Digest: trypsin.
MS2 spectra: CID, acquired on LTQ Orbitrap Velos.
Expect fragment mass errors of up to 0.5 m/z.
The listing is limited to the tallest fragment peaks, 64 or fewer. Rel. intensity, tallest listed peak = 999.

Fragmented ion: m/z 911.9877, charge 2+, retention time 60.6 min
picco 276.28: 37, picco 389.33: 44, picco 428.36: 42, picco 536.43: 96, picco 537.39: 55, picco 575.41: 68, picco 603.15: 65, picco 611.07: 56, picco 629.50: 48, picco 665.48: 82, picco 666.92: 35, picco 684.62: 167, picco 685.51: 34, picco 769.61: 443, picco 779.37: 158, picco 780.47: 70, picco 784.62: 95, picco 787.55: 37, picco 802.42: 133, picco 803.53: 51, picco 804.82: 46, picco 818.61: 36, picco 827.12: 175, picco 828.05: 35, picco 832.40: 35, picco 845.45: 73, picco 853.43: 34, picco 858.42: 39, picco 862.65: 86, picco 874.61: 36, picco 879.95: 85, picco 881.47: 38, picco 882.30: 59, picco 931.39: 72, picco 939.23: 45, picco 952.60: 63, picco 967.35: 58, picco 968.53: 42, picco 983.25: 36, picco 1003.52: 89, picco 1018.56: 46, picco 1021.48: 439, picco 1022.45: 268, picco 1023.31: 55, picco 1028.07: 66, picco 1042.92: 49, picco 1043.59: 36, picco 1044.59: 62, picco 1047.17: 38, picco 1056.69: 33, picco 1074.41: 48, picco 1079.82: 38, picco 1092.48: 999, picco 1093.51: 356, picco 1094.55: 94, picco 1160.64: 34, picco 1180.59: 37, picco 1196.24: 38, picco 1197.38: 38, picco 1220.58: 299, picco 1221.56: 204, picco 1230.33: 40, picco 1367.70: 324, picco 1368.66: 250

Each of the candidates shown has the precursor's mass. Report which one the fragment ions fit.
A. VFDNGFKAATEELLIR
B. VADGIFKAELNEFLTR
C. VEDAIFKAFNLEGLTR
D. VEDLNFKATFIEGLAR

VADGIFKAELNEFLTR, option B.

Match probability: 0.99
Peak identities: y2 at 276.28 | y3 at 389.33 | a5 at 428.36 | y4 at 536.43 | a6 at 575.41 | b6 at 603.15 | y5 at 665.48 | y11++ at 684.62 | y13++ at 769.61 | y6 at 779.37 | y6 iso1 at 780.47 | b8 at 802.42 | b8 iso1 at 803.53 | y14++ at 827.12 | y15++ at 862.65 | b9 at 931.39 | y8-H2O at 1003.52 | y8 at 1021.48 | y8 iso1 at 1022.45 | b10 at 1044.59 | y9-H2O at 1074.41 | y9 at 1092.48 | y9 iso1 at 1093.51 | y10 at 1220.58 | y10 iso1 at 1221.56 | y11 at 1367.70 | y11 iso1 at 1368.66